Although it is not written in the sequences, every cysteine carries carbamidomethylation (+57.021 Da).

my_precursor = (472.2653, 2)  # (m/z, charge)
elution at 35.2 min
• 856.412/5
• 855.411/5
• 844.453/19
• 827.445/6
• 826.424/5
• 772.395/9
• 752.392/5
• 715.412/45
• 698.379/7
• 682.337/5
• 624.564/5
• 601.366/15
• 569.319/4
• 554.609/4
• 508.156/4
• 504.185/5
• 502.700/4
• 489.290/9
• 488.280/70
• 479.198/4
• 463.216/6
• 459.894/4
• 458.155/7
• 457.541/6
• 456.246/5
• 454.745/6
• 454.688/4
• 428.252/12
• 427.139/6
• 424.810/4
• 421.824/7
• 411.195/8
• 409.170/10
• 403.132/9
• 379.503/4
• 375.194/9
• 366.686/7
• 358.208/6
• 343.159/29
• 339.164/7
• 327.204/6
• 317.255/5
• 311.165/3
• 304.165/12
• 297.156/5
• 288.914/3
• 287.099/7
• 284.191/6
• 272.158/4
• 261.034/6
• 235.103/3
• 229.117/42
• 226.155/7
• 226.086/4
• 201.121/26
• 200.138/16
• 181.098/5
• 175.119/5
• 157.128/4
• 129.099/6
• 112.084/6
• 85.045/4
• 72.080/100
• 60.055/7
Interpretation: VENIIAER (confidence 99%)
PTMs: none | Molecular formula: C40H70N12O14 | Calculated mass: 942.5134 Da | Explained intensity: 60% | Bond coverage: 7 of 7 | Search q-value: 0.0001 | Protein: Acyl carrier protein (acpP, I3RBD3) | Position in protein: 11-18 | Organism: Haloferax mediterranei | Observed mass: 942.516 Da | Stretches of unproven order: none
Interpreted peaks: 72.08 (imm. V) | 175.12 (y1) | 201.12 (a2) | 229.12 (b2) | 304.17 (y2) | 343.16 (b3) | 358.21 (y6^2) | 375.19 (y3) | 428.25 (a4) | 456.25 (b4) | 488.28 (y4) | 569.32 (b5) | 601.37 (y5) | 698.38 (y6-17) | 715.41 (y6) | 752.39 (b7-17) | 844.45 (y7)

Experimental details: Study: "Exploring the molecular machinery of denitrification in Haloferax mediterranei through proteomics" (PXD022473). The sample originates from Haloferax mediterranei ATCC 33500. Experimental condition: strain: R-4 (ATCC 33500); material: membrane fraction (detergent micelles); genotype: wild type; treatment: anaerobic with 50 mM nitrate (denitrifying); time: 6 days anaerobic incubation; medium: 20% salt water with 0.5% yeast extract; extract: Triton X-100 solubilised membrane proteins; method: reversed-phase peptide LC, positive ESI QTOF, Auto MS/MS. The peptides come from proteins digested with trypsin. These are CID spectra.